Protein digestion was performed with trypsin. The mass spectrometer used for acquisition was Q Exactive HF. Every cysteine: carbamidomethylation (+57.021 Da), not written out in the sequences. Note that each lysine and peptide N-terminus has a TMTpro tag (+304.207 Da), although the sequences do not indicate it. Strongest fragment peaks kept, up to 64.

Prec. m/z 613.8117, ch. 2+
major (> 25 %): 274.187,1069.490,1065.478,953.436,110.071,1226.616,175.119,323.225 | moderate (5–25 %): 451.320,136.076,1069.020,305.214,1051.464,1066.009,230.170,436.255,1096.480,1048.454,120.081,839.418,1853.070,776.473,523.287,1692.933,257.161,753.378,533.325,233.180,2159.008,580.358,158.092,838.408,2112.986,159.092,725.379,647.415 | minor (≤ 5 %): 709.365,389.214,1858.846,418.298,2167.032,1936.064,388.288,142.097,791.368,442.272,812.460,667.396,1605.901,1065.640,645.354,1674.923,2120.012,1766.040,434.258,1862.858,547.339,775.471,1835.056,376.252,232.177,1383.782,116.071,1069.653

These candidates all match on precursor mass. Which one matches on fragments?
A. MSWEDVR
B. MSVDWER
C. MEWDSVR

A, which is MSWEDVR. Looking at matched b and y ions, we get 9 for A, 4 for B and 5 for C.

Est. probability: 99%
Identified fragments: 158.09: y1-NH3, 159.09: imm. W, 175.12: y1, 257.16: y2-NH3, 274.19: y2, 305.21: whole tag, 389.21: y3, 436.26: b1, 523.29: b2, 709.37: b3, 791.37: y6, 838.41: b4, 953.44: b5, 1226.62: p